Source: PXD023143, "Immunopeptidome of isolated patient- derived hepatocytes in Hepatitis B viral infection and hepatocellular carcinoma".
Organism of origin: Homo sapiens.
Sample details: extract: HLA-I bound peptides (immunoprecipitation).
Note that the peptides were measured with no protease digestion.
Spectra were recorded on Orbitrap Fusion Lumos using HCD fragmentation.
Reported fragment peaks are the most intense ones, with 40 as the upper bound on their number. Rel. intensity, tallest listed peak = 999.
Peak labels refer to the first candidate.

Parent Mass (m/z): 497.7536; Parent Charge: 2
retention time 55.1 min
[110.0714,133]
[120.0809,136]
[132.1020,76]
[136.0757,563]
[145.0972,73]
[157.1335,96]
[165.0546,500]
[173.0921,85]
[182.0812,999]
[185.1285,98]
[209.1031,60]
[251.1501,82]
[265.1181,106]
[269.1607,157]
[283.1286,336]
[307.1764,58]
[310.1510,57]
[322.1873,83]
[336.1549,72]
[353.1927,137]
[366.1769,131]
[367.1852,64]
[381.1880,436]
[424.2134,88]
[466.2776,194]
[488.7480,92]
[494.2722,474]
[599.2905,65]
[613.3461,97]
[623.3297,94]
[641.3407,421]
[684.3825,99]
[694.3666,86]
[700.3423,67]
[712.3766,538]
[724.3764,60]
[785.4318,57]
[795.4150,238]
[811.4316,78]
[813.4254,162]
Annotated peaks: 182.0812 y1, 283.1286 y2, 173.0921 b2, 381.1880 b4, 494.2722 b5, 641.3407 b6, 712.3766 b7, 813.4254 b8, 265.1181 y2-H2O, 336.1549 y3-H2O, 367.1852 y6-H2O++, 623.3297 b6-H2O, 694.3666 b7-H2O, 795.4150 b8-H2O, 145.0972 a2, 353.1927 a4, 466.2776 a5, 613.3461 a6, 684.3825 a7, 785.4318 a8, 488.7480 precursor-H2O++, 209.1031 internal-AH, 251.1501 internal-HI, 310.1510 internal-TAH, 322.1873 internal-AHI, 110.0714 imm H, 120.0809 imm F, 136.0757 imm Y
Candidate: ATAHIFATY - 99%
Molecular formula: C47H67N11O13 | Protein's organism: Homo sapiens | Precursor neutral mass: 993.493 Da